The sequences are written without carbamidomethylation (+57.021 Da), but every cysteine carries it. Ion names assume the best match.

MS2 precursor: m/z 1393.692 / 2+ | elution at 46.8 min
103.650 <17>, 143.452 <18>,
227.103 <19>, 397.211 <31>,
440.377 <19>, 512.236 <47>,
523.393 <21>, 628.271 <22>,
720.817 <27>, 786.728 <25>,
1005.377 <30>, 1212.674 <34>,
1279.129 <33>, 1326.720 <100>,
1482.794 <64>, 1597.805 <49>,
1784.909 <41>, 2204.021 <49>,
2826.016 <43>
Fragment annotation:
mz,ion
1212.674,y11
1326.720,y13 +GG
1482.794,y15 +GV
628.271,b6
397.211,PEGI internal
512.236,PEGID internal
ID: ACPEGIDLFWDGVGGPTLDAVLENLK (60%) / none of these (40%)
Precursor neutral mass: 2785.369 Da

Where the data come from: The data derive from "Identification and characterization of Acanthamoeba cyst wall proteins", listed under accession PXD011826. The material is from Acanthamoeba castellanii str. Neff. Proteins were subjected to digestion with trypsin.